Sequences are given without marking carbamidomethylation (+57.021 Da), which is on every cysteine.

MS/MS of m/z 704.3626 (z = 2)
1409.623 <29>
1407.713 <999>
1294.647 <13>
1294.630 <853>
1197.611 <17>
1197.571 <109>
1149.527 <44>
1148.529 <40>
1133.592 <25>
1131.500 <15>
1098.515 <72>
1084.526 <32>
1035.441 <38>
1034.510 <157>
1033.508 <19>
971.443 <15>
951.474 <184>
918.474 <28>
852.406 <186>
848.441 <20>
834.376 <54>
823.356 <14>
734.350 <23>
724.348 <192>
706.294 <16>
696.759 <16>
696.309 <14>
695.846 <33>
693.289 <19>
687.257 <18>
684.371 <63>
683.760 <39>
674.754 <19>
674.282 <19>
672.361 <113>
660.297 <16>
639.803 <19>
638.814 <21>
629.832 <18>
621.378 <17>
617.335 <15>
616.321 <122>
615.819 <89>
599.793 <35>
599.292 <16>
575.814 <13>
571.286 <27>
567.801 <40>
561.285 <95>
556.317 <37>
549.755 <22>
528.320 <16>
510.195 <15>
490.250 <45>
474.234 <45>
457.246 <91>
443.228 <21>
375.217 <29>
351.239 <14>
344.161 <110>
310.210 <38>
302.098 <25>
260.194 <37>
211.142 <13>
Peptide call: LPVM(ox)VQYADDLK
Chance of being right: 0.99
Elemental formula: C63H102N14O20S | Matched intensity: 83% | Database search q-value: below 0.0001 | Precursor neutral mass: 1406.711 Da
Explained peaks:
* 211.142 = b2
* 260.194 = y2
* 302.098 = ADD internal
* 310.210 = b3
* 344.161 = PVM(ox) internal
* 375.217 = y3
* 443.228 = PVM(ox)V internal
* 457.246 = b4
* 474.234 = VM(ox)VQ internal
* 490.250 = y4
* 528.320 = a5
* 549.755 = y9 2+
* 556.317 = b5
* 561.285 = y5
* 571.286 = PVM(ox)VQ internal
* 599.292 = y10 2+
* 638.814 = y11-H2O 2+
* 672.361 = precursor-CH4SO 2+
* 684.371 = b6
* 695.846 = precursor-NH3 2+
* 724.348 = y6
* 734.350 = PVM(ox)VQY internal
* 852.406 = y7
* 918.474 = b8
* 951.474 = y8
* 1033.508 = b9
* 1034.510 = y9-CH4SO
* 1084.526 = b10-CH4SO
* 1098.515 = y9
* 1131.500 = b10-NH3
* 1148.529 = b10
* 1149.527 = b10 iso1
* 1197.571 = y10
* 1197.611 = b11-CH4SO
* 1294.630 = y11
* 1407.713 = precursor

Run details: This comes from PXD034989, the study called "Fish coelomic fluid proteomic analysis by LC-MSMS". Digest: trypsin. Tandem mass spectra were obtained on timsTOF Pro.